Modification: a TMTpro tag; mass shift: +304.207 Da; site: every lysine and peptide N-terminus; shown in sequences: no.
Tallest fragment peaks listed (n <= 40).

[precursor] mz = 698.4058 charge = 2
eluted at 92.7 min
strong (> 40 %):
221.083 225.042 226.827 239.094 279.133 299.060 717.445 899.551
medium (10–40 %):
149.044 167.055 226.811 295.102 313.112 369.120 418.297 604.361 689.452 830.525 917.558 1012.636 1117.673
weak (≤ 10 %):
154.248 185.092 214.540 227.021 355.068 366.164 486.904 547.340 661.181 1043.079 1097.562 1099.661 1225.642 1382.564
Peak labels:
279.13	y2
366.16	y3
418.30	b1
547.34	b2
604.36	b3
689.45	a4
717.45	b4
830.53	b5
899.55	b6-H2O
917.56	b6
1012.64	b7-H2O
1099.66	b8-H2O
1117.67	b8
Likeliest peptide: LEGLLSLSPY, 99%
Elemental formula: C59[13C]7H107N11[15N]2O19
Share of listed intensity explained: 39%
Backbone bonds with an ion: 8 of 9
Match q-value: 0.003
Protein match: Long-chain fatty-acid-CoA ligase (Bd3149, Q6MIK6)
Protein positions: 474-483
Protein's organism: Bdellovibrio bacteriovorus
Observed mass: 1394.797 Da
Specificity: one end was not made by the enzyme

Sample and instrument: Peptides were generated by digestion with trypsin. Acquired on Orbitrap Fusion Lumos.